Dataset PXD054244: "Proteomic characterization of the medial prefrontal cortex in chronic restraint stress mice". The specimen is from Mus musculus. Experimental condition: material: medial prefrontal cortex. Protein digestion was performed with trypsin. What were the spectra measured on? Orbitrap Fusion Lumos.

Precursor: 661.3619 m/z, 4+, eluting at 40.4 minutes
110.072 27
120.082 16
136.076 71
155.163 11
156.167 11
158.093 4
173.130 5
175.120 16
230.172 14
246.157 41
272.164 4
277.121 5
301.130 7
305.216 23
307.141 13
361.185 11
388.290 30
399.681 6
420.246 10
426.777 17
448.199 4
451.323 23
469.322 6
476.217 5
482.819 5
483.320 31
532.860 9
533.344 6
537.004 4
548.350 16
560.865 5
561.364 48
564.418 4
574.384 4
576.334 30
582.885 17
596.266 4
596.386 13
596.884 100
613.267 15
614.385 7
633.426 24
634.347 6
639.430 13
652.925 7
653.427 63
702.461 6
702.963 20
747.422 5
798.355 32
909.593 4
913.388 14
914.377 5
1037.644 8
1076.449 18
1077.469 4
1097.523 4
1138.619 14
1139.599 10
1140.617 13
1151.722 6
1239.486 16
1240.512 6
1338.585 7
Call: (tmtpro)-DK(tmtpro)LVGAIVYYDGQHNDAR, 99%
Modifications: a TMTpro tag on the N-terminus and a TMTpro tag on K2
Precursor error: +2.9 ppm
Explained intensity: 49%
Backbone bonds with an ion: 11 of 17
Protein: Glycerol-3-phosphate dehydrogenase, mitochondrial (Gpd2, Q64521)
Position in protein: 210-227
Protein's organism: Mus musculus
Precursor neutral mass: 2641.418 Da
Residues the ladder does not order: Y9-N15
Labelled peaks: imm H = 110.07, imm Y = 136.08, y1-NH3 = 158.09, y1 = 175.12, y2 = 246.16, intact tag = 305.22, y3 = 361.19, b1 = 420.25, b2^2 = 426.78, b3^2 = 483.32, b4^2 = 532.86, b5^2 = 561.36, b6^2 = 596.88, b7^2 = 653.43, b8^2 = 702.96